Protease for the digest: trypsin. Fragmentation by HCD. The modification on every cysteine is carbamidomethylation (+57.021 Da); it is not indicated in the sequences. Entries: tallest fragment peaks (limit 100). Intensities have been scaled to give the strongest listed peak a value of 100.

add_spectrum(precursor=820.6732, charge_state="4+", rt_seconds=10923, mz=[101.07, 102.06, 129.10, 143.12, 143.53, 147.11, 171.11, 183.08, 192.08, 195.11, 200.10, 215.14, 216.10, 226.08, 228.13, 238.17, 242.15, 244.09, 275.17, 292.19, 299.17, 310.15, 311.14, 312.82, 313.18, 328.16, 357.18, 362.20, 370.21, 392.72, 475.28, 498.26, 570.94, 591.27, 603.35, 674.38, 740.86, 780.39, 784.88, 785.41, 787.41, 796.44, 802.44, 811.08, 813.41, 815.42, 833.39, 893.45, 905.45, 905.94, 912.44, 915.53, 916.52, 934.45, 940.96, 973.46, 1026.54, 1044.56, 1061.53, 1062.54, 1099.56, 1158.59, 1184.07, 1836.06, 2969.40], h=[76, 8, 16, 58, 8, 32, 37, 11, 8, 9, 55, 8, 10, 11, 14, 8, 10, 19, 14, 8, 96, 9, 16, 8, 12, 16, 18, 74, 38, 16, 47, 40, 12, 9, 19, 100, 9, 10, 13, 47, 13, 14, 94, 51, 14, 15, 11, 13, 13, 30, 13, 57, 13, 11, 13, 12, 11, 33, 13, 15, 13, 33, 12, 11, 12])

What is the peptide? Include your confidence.
AVQAQGGESQQEAQRLQAQLNELQAQLSQK
Chance of being right: 99%
Not ruled out: -

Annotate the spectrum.
147.11: y1; 275.17: y2; 362.20: y3; 475.28: y4; 603.35: y5; 674.38: y6; 802.44: y7; 915.53: y8; 1044.56: y9; 1158.59: y10; 171.11: b2; 299.17: b3; 370.21: b4; 498.26: b5; 784.88: b15++; 905.45: b17++; 940.96: b18++; 1061.53: b20++; 129.10: y1-H2O; 785.41: y7-NH3; 392.72: y7-H2O++; 143.12: a2; 200.10: internal QA; 216.10: internal SQ; 226.08: internal NE-H2O; 228.13: internal VQ; 242.15: internal LQ; 244.09: internal NE; 328.16: internal QAQ; 357.18: internal LNE; 101.07: Q immonium; 102.06: E immonium

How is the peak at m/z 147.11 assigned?
Peak m/z 147.11 -> y1: the last residue (K), charge 1+.

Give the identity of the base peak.
The peak at m/z 674.38 is the ion y6, which here means the last 6 residues (AQLSQK), charge 1+.

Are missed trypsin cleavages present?
Yes, 1; the enzyme did not cut after R15.

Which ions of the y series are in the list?
y1, y2, y3, y4, y5, y6, y7, y8, y9 and y10.